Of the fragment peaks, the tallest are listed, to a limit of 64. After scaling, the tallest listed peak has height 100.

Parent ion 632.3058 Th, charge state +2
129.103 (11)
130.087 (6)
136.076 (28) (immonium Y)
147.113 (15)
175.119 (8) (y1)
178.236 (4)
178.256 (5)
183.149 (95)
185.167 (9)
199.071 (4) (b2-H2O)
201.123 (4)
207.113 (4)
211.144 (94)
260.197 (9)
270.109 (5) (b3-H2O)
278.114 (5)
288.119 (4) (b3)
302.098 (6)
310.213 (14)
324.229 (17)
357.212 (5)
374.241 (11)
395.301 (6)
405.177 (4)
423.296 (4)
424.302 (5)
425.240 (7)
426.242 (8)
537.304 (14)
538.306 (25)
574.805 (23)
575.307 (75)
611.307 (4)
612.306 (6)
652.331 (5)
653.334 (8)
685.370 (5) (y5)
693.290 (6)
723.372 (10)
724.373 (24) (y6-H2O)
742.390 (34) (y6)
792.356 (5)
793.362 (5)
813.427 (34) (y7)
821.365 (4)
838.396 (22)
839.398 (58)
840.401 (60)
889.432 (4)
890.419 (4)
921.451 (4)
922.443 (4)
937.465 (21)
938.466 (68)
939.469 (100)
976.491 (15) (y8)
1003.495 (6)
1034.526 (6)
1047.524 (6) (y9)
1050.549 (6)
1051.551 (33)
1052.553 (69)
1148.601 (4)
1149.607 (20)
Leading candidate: ESAYAGFSYLR
Probability correct: 99%
Mods: none; Molecular formula: C58H82N14O18; Calculated monoisotopic mass: 1262.5932 Da; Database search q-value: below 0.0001; Neutral mass: 1262.597 Da; Order not shown by the fragments: E1-S2, F7-L10
Probably co-isolated: LPLVDADYNLK (2+), giving 147.113 (y1) | 211.144 (b2) | 260.197 (y2) | 324.229 (b3) | 374.241 (y3) | 423.296 (b4) | 537.304 (y4) | 652.331 (y5) | 723.372 (y6) | 838.396 (y7) | 937.465 (y8) | 1050.549 (y9)

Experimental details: Source organism: Moorella thermoacetica ATCC 39073. The sample: strain: ATCC 39073. Cleavage enzyme: trypsin. The instrument was Orbitrap Fusion Lumos, and the fragmentation method was HCD.